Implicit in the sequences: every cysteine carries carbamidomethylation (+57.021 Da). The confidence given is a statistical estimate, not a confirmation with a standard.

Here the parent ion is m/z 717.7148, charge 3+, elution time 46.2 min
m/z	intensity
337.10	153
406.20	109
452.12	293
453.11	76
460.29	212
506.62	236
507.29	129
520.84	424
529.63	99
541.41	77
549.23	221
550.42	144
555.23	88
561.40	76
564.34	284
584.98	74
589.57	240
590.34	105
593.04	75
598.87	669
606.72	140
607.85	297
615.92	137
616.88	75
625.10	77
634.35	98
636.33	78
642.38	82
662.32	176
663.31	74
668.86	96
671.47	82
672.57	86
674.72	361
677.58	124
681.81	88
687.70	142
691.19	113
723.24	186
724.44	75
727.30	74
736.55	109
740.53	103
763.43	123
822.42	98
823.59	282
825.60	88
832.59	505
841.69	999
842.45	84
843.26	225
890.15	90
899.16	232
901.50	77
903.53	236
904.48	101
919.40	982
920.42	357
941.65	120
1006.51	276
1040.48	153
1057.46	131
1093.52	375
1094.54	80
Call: EPQDPLKLHSSPVSSTLTSK
How sure: 99%
Competing matches: n/a
Formula: C93H155N25O33
Monoisotopic mass: 2150.1219 Da
Error: +0.3 ppm
Explained intensity: 53%
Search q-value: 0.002
Protein match: Protein bassoon (Bsn, O88737)
Precursor neutral mass: 2150.123 Da
Residues the ladder does not order: P2-Q3, P5-L6, T16-K20
Identified fragments:
ion	m/z
b3-H2O	337.10
b4-H2O	452.12
y9 2+	460.29
y5	549.23
y16 3+	561.40
b10-H2O 2+	564.34
y12 2+	615.92
y6	636.33
y13 2+	672.57
y19 3+	674.72
y7	723.24
y7 isotope	724.44
y14-H2O 2+	727.30
y14 2+	736.55
y8	822.42
y16-H2O 2+	832.59
y16 2+	841.69
y17 2+	899.16
y9-H2O	901.50
y9	919.40
y9 isotope	920.42
y10	1006.51
b9-H2O	1040.48
y11	1093.52
y11 isotope	1094.54

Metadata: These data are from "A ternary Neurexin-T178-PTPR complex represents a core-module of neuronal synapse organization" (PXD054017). Species listed for the study: Mus musculus and Rattus norvegicus. Conditions of this sample: material: brain membrane fraction; treatment: affinity purification with anti-NXPH1; method: Orbitrap Elite, CID top10. Enzymatic digestion was performed using trypsin. Frag. method: CID. The fragment scans are low resolution (about ±0.5 m/z).